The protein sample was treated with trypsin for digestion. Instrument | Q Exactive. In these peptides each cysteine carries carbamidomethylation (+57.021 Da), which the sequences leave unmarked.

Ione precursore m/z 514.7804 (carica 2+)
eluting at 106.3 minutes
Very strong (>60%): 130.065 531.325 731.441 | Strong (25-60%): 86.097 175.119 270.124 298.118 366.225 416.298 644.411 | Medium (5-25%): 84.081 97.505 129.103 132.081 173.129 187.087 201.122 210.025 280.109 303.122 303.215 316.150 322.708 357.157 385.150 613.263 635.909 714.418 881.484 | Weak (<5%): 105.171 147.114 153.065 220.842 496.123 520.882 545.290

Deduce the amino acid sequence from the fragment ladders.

The precursor appears at m/z 514.7804 with charge 2+; its neutral mass is 1027.546 Da.

The y series goes from the C-terminus, and its starting value is water plus a proton (19.018):
y1 175.119: +156.101 = R
y2 303.215: +128.096 = K
y3 416.298: +113.083 = L/I
y4 531.325: +115.027 = D
y5 644.411: +113.086 = L/I
y6 731.441: +87.030 = S
Last y -> MH+ (whole peptide): 297.11 = a stretch of undetermined residues

b-ion series, N-terminus onward, starting at 1.007 (a proton):
b 298.118: +297.111 = a stretch of undetermined residues
b 385.150: +87.032 = S
b 613.263: +228.113 = a gap that may be D + L/I, or E + V, or M + P (this step gives no order)
Difference between MH+ less water and the last b ion: 397.28 = a stretch of undetermined residues

Result: <gap 297.111>SLDLKR, incomplete where a mass is shown. Each L may be isoleucine.

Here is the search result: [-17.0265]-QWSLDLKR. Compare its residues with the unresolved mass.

297.111 = [-17.0265]-QW (calculated 297.111)
Calculated mass 1027.545 Da; observed 1027.546 Da.

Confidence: near certain
Identified fragments: 84.081 = imm K-NH3; 86.097 = imm L/I; 173.129 = int. SL-CO; 175.119 = y1; 201.122 = int. SL; 270.124 = a2; 280.109 = b2-H2O; 298.118 = b2; 303.215 = y2; 316.150 = int. SLD; 322.708 = y5++; 357.157 = a3; 366.225 = y6++; 385.150 = b3; 416.298 = y3; 531.325 = y4; 613.263 = b5; 644.411 = y5; 714.418 = y6-NH3; 731.441 = y6